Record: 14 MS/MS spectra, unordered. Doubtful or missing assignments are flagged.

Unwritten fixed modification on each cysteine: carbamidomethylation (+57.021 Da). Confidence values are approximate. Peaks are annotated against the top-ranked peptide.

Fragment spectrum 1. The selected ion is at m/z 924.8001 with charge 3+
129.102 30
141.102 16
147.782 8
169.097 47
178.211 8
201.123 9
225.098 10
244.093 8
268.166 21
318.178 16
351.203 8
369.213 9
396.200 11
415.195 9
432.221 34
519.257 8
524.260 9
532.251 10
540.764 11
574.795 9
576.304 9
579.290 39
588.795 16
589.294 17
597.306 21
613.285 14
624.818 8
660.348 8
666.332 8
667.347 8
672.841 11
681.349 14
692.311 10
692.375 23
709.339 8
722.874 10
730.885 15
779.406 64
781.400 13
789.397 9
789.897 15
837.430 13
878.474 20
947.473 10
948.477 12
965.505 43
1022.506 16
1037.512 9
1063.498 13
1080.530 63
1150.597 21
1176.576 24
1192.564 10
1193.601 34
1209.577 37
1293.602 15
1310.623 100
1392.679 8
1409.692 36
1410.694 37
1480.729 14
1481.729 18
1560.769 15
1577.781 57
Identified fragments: nothing assigned
Possible identities: unknown
Neutral mass: 2771.378 Da

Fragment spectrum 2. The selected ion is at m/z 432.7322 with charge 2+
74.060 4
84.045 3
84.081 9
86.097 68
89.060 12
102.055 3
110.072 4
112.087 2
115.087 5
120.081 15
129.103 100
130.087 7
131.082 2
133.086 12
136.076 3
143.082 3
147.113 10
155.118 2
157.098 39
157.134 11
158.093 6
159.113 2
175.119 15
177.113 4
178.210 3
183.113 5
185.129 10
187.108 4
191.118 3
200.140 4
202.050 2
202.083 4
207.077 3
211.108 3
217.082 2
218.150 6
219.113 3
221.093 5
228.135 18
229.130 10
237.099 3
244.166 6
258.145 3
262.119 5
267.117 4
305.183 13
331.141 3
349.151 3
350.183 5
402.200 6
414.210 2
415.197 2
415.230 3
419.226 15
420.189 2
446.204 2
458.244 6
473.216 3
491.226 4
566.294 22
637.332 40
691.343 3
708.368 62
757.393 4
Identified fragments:
- 84.081: imm(K-17)
- 86.097: imm(L/I)
- 115.087: int. AA-28
- 120.081: imm(F)
- 129.103: y1-18
- 130.087: y1-17
- 143.082: int. AA
- 147.113: y1
- 191.118: int. AF-28
- 200.140: y2-18
- 202.083: int. NS
- 218.150: y2
- 219.113: int. AF
- 262.119: int. FN
- 305.183: y3
- 331.141: int. FNS-18
- 349.151: int. FNS
- 402.200: y4-17
- 419.226: y4
- 420.189: int. AFNS
- 566.294: y5
- 637.332: y6
- 691.343: y7-17
- 708.368: y7
Possible identities: {"[Acetyl]-IAAFNSAK isolated at M+1": "probable, 90%"}
PTMs: acetylation on the N-terminus | Matched intensity: 63% | Neutral mass: 863.450 Da (M+1 peak) | Stretches of unproven order: none

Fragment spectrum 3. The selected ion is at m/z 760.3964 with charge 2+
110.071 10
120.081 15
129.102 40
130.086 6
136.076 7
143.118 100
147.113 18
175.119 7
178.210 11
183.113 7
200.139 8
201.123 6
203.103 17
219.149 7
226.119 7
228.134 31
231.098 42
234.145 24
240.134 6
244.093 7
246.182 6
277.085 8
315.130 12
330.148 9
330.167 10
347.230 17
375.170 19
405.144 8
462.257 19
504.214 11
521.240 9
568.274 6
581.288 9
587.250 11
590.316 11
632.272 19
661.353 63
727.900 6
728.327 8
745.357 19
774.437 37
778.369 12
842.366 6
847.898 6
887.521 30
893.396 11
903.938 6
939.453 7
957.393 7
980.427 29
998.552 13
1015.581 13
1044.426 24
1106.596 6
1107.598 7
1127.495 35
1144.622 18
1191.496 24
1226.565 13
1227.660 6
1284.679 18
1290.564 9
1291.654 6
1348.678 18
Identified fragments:
- 129.102: y1-18
- 130.086: y1-17
- 147.113: y1
- 234.145: y2
- 315.130: int. AQD
- 347.230: y3
- 462.257: y4
- 590.316: y5
- 661.353: y6
- 774.437: y7
- 887.521: y8
- 998.552: y9-17
- 1015.581: y9
- 1144.622: y10
Possible identities: {"[Acetyl]-LSMEQLIAQDLSK isolated at M+2": "probable, 90%"}
PTMs: acetylation on the N-terminus | Matched intensity: 32% | Neutral mass: 1518.778 Da (M+2 peak) | Stretches of unproven order: L1-M3

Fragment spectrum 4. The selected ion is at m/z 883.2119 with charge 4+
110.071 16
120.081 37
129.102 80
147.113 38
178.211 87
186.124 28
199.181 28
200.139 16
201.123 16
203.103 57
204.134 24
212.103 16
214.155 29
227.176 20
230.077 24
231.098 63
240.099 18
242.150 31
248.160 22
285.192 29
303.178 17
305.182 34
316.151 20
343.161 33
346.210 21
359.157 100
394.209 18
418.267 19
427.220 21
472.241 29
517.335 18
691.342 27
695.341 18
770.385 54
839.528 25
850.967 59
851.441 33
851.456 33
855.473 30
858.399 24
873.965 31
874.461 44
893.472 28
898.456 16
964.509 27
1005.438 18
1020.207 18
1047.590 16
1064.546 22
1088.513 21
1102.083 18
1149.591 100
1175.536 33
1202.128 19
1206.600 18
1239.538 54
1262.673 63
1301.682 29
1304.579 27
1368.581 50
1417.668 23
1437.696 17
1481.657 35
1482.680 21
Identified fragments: nothing assigned
Possible identities: no reliable match
Neutral mass: 3528.818 Da

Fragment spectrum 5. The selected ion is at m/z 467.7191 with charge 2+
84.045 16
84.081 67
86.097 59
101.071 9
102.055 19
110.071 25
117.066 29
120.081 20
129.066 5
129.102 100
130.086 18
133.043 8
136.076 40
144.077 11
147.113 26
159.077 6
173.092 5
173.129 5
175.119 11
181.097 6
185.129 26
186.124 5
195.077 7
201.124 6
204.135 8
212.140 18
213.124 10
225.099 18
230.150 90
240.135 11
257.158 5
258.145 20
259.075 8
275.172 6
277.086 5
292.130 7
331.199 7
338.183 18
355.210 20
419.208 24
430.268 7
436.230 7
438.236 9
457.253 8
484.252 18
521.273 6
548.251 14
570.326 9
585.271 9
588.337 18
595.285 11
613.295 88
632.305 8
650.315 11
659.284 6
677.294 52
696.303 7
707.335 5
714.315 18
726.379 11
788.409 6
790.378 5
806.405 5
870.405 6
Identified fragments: nothing assigned
Possible identities: not identified
Neutral mass: 933.424 Da

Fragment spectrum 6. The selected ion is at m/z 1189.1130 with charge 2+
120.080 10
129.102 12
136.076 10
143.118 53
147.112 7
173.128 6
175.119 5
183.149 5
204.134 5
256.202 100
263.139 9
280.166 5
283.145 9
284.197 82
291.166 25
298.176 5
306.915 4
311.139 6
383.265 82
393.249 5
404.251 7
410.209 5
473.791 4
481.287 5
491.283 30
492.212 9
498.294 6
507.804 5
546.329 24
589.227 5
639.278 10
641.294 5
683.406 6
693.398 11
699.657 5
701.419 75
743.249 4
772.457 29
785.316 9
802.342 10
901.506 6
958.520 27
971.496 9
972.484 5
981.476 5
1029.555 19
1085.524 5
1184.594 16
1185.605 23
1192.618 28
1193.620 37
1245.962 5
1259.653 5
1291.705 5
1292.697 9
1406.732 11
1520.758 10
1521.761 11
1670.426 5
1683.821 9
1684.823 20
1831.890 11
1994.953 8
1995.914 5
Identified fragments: nothing assigned
Possible identities: no confident match
Neutral mass: 2376.211 Da

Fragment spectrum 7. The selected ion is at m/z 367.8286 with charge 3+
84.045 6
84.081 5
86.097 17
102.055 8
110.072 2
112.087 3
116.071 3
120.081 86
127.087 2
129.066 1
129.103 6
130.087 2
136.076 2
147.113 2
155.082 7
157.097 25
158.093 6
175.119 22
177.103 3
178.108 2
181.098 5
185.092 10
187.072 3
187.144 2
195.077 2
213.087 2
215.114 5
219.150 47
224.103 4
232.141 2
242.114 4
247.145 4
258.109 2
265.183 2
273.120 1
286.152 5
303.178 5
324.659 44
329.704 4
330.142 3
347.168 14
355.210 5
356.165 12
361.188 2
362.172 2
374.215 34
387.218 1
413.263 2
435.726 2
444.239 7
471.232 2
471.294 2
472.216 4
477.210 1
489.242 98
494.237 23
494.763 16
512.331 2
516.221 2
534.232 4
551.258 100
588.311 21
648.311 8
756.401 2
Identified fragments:
- 84.045: imm(Q-17)
- 86.097: imm(L/I)
- 112.087: imm(R-17)
- 129.066: a1
- 136.076: imm(Y)
- 158.093: y1-17
- 175.119: y1
- 286.152: y5-17(2+)
- 374.215: y3
- 471.232: y4-18
- 472.216: y4-17
- 489.242: y4
- 588.311: y5
Possible identities: {"[Acetyl]-NY[Phospho]LVN[Deamidated]QAR isolated at M+1": "possible, 55%", "[Acetyl]-N[Deamidated]Y[Phospho]LVN[Deamidated]QAR": "unlikely, 30%", "anything else": "unlikely, 15%"}
Neutral mass: 1100.464 Da (M+1 peak)

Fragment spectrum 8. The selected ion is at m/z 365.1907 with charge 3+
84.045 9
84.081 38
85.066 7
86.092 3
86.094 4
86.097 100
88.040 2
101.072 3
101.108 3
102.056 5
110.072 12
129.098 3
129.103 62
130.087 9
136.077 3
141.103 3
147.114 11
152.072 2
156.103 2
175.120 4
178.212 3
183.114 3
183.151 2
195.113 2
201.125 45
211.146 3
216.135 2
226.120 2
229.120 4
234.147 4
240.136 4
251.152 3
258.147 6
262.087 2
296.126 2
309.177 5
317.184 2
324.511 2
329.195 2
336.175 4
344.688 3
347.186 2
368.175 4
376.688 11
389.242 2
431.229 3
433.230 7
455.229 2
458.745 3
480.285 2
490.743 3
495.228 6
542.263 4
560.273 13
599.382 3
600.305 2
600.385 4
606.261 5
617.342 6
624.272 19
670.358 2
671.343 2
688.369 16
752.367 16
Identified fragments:
- 84.045: imm(E-18)
- 84.081: imm(K-17)
- 86.097: imm(L/I)
- 88.040: imm(D)
- 101.108: imm(K)
- 102.056: imm(E)
- 129.103: y1-18
- 130.087: y1-17
- 147.114: y1
- 201.125: a2
- 216.135: y2-18
- 229.120: b2
- 234.147: y2
- 240.136: int. KE-18
- 258.147: int. KE
- 262.087: int. NM[Oxidation]
- 317.184: y3-64
- 344.688: y6-64(2+)
- 368.175: y6-17(2+)
- 376.688: y6(2+)
- 431.229: y4-64
- 433.230: y7(2+)
- 458.745: y8-64(2+)
- 490.743: y8(2+)
- 495.228: y4
- 560.273: y5-64
- 606.261: y5-18
- 624.272: y5
- 688.369: y6-64
- 752.367: y6
Possible identities: {"IDIKENM[Oxidation]SK": "confident, 99%"}
PTMs: oxidation on M7 | Matched intensity: 79% | Neutral mass: 1092.550 Da | Stretches of unproven order: N6-M7

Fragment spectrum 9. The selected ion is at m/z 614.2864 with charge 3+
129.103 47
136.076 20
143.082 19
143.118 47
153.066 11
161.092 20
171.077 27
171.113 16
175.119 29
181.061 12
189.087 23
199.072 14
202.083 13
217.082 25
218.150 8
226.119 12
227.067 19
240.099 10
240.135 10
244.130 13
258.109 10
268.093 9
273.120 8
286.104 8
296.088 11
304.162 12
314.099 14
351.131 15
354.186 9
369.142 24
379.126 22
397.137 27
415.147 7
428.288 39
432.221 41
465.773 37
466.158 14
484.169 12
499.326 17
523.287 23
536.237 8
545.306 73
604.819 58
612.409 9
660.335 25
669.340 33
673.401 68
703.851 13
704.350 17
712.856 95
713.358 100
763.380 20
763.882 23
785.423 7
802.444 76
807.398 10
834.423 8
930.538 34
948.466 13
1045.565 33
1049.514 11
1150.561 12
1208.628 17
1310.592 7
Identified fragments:
- 136.076: imm(Y)
- 161.092: int. ST-28
- 171.077: int. ST-18
- 175.119: y1
- 189.087: int. ST
- 199.072: a2
- 217.082: int. SE
- 227.067: b2
- 240.099: int. QE-18
- 244.130: int. DK
- 258.109: int. QE
- 286.104: a3
- 296.088: b3-18
- 304.162: y2
- 314.099: b3
- 397.137: b4-18
- 415.147: b4
- 432.221: y3
- 465.773: y7(2+)
- 484.169: b5-18
- 499.326: int. KEKL
- 523.287: y8(2+)
- 536.237: int. EYDK
- 545.306: y4
- 604.819: y9(2+)
- 660.335: y10-18(2+)
- 669.340: y10(2+)
- 673.401: y5
- 703.851: y11-18(2+)
- 704.350: y11-18(2+)+i
- 712.856: y11(2+)
- 713.358: y11(2+)+i
- 763.380: y12(2+)
- 763.882: y12(2+)+i
- 785.423: y6-17
- 802.444: y6
- 930.538: y7
- 1045.565: y8
- 1208.628: y9
Possible identities: {"[Glu->pyro-Glu]-EDSTSEYDKEKLQER isolated at M+2": "confident, 99%"}
PTMs: cyclisation to pyroglutamate on the N-terminus | Matched intensity: 73% | Neutral mass: 1839.837 Da (M+2 peak) | Stretches of unproven order: E1-D2

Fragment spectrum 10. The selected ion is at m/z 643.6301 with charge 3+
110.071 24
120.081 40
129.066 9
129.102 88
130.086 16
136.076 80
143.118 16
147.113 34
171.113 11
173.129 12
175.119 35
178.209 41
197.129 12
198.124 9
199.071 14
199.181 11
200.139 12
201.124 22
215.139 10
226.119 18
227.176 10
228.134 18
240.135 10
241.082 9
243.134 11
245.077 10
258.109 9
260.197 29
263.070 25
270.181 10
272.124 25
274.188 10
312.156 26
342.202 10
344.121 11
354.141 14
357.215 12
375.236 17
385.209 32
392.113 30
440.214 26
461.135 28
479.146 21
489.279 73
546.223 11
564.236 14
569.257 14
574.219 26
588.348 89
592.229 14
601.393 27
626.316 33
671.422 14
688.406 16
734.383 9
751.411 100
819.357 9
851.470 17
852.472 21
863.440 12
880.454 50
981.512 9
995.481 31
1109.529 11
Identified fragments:
- 136.076: imm(Y)
- 173.129: int. SI-28
- 175.119: y1
- 199.071: b2-64
- 199.181: int. IL-28
- 200.139: int. LN-28
- 201.124: int. SI
- 227.176: int. IL
- 228.134: int. LN
- 245.077: int. DE
- 263.070: b2
- 274.188: y2
- 344.121: int. NND
- 375.236: y3
- 392.113: b3
- 461.135: b4-18
- 479.146: b4
- 489.279: y4
- 564.236: a5
- 574.219: b5-18
- 588.348: y5
- 592.229: b5
- 734.383: y6-17
- 751.411: y6
- 819.357: b7
- 880.454: y7
- 995.481: y8
- 1109.529: y9
Possible identities: {"M[Oxidation]DESILNNDEYVNTVR isolated at M+1": "confident, 99%"}
PTMs: oxidation on M1 | Matched intensity: 52% | Neutral mass: 1927.868 Da (M+1 peak) | Stretches of unproven order: M1-D2, L6-N7

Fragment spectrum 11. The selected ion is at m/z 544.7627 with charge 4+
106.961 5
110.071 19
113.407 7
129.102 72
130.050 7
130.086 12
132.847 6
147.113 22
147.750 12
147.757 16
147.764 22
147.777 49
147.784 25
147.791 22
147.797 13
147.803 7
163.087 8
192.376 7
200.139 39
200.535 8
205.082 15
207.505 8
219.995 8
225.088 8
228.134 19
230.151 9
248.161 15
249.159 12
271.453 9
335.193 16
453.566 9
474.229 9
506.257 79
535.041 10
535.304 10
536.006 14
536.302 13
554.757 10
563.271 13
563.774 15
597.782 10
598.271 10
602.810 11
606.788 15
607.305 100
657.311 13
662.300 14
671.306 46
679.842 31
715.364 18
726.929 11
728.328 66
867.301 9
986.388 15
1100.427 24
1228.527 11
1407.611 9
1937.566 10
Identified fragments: nothing assigned
Possible identities: not identified
Neutral mass: 2175.022 Da

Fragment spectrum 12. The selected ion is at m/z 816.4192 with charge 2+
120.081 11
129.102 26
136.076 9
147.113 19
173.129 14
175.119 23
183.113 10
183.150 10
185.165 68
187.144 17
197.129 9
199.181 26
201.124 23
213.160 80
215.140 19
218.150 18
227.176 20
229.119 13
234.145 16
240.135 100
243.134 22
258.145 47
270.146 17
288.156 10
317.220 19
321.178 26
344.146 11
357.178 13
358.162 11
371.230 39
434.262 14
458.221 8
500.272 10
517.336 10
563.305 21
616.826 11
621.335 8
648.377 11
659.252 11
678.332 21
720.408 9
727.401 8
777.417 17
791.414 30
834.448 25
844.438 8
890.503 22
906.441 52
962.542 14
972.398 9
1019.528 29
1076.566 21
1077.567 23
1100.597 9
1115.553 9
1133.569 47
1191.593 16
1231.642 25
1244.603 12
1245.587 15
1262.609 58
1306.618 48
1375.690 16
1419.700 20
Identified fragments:
- 129.102: y1-18
- 147.113: y1
- 234.145: y2
- 270.146: int. LSS-18
- 288.156: int. LSS
- 321.178: y3
- 344.146: int. DLD
- 357.178: int. LEN
- 358.162: int. LDE
- 434.262: y4
- 563.305: y5
- 678.332: y6
- 791.414: y7
- 906.441: y8
- 1019.528: y9
- 1115.553: y10-18
- 1133.569: y10
- 1244.603: y11-18
- 1245.587: y11-17
- 1262.609: y11
- 1375.690: y12
Possible identities: {"[Acetyl]-TLLENLDLDELSSK": "confident, 99%"}
PTMs: acetylation on the N-terminus | Matched intensity: 33% | Neutral mass: 1630.824 Da | Stretches of unproven order: T1-L2

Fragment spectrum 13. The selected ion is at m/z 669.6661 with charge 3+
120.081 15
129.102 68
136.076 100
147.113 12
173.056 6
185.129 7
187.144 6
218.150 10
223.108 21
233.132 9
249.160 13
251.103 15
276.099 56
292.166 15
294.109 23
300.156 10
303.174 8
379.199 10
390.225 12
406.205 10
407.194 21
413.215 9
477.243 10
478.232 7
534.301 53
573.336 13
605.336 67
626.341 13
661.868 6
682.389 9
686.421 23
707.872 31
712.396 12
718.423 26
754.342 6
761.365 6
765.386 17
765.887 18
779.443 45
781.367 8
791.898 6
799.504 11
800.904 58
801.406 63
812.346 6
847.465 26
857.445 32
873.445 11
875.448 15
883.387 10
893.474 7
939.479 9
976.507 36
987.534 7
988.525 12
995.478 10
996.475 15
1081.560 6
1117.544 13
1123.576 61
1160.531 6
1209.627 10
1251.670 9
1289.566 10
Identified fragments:
- 120.081: imm(F)
- 129.102: y1-18
- 136.076: imm(Y)
- 147.113: y1
- 185.129: int. IA
- 292.166: int. YK
- 300.156: int. IAD
- 303.174: y6(2+)
- 407.194: int. DYK
- 478.232: int. ADYK
- 534.301: y5
- 605.336: y6
- 626.341: y11(2+)
- 707.872: y12(2+)
- 718.423: y7
- 791.898: y14-18(2+)
- 800.904: y14(2+)
- 801.406: y14(2+)+i
- 847.465: y8
- 857.445: y15(2+)
- 976.507: y9
- 1123.576: y10
- 1251.670: y11
Possible identities: {"[Acetyl]-SYIADYKFEELAGSSRK isolated at M+1": "confident, 99%"}
PTMs: acetylation on the N-terminus | Matched intensity: 58% | Neutral mass: 2005.976 Da (M+1 peak) | Stretches of unproven order: S1-Y2, A4-D5, G13-R16

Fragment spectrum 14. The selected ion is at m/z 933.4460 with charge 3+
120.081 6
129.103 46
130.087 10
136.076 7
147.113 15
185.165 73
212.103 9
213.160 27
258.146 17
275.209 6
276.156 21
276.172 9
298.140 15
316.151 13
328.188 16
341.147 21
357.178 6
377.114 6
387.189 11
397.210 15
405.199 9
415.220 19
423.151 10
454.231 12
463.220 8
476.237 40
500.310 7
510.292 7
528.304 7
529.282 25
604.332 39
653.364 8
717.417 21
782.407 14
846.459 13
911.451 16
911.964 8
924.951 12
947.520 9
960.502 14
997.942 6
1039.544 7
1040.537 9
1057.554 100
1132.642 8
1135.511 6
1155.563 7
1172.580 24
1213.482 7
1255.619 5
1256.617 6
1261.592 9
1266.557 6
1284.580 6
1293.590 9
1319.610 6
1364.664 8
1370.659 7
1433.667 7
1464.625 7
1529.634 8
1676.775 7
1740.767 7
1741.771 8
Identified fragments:
- 120.081: imm(F)
- 129.103: y1-18
- 130.087: y1-17
- 147.113: y1
- 185.165: a2
- 212.103: int. PN
- 213.160: b2
- 258.146: y2-18
- 276.156: y2
- 276.172: int. FK
- 298.140: int. DSL-18
- 316.151: int. DSL
- 328.188: b3
- 341.147: int. PNE
- 357.178: int. NEI
- 377.114: int. NM[Oxidation]D
- 387.189: y3-18
- 397.210: b4-18
- 405.199: y3
- 415.220: b4
- 454.231: int. PNEI
- 463.220: int. DSLF
- 476.237: y4
- 500.310: a5
- 510.292: b5-18
- 528.304: b5
- 529.282: y9(2+)
- 604.332: y5
- 653.364: int. PNEIKA
- 717.417: y6
- 846.459: y7
- 947.520: b9
- 960.502: y8
- 997.942: y18(2+)
- 1039.544: y9-18
- 1040.537: y9-17
- 1057.554: y9
- 1135.511: y20(2+)
- 1155.563: y10-17
- 1172.580: y10
- 1255.619: y11-64
- 1256.617: y11-64+i
- 1261.592: b23(2+)
- 1284.580: y23-17(2+)
- 1319.610: y11
- 1364.664: b13
- 1433.667: y12
- 1676.775: b16-64
- 1740.767: b16
- 1741.771: b16+i
Possible identities: {"IVDSLFKGSSNSENM[Oxidation]DPNEIKAEEK isolated at M+1": "confident, 99%"}
PTMs: oxidation on M15 | Matched intensity: 87% | Neutral mass: 2797.316 Da (M+1 peak) | Stretches of unproven order: I1-V2, F6-K7, G8-S9, S10-E13

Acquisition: The material is from Borreliella burgdorferi. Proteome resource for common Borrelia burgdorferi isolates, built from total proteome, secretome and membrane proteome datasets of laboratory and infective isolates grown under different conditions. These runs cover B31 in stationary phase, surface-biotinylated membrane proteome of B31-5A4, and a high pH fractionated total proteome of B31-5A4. Cultured spirochetes; membrane proteins enriched by surface biotinylation, total proteome fractionated by high pH reversed-phase chromatography; tryptic digests analysed by LC-MS/MS (Q Exactive and other instruments).